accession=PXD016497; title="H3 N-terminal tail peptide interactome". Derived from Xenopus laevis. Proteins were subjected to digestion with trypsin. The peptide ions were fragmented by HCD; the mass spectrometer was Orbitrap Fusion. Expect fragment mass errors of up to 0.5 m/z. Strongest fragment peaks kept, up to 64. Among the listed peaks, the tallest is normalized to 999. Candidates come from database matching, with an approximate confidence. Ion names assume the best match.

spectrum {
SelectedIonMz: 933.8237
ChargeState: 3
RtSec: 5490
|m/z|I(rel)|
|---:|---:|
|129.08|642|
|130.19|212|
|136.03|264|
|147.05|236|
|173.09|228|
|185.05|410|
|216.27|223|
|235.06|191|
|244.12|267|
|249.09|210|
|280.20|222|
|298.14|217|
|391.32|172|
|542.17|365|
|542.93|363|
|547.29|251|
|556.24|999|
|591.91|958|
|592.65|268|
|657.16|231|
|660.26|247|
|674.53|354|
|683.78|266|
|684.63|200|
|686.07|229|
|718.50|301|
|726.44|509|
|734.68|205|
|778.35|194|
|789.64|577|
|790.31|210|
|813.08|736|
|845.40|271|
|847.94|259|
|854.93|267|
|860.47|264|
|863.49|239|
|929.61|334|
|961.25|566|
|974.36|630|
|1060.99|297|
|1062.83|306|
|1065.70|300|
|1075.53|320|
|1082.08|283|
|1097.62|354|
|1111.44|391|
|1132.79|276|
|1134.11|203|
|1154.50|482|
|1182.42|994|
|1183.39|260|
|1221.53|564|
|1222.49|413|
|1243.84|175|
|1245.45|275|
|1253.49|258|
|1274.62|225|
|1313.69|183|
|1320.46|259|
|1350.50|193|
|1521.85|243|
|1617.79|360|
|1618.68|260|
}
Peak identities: 147.05 -> y1; 961.25 -> y9; 1221.53 -> y11; 1320.46 -> y12; 1617.79 -> y15; 974.36 -> b8; 1111.44 -> b9; 556.24 -> b9(2+); 1182.42 -> b10; 591.91 -> b10(2+); 683.78 -> b12(2+); 789.64 -> b14(2+); 863.49 -> b15(2+); 129.08 -> y1-H2O; 1154.50 -> a10; 845.40 -> b7 or y16(2+); 854.93 -> b15-NH3(2+) or b15-H2O(2+); 1183.39 -> b10 iso1; 1222.49 -> y11 iso1; 1618.68 -> y15 iso1
Possible identities: {"ELFRVAEEHAPSIVFIDEIDAIGTK": "90%"}
Molecular formula: C127H199N31O40 | Intensity explained: 44% | Backbone bonds with an ion: 9 of 24 | Residues whose order the peaks leave open: E1-E8, P11-S12, D17-T24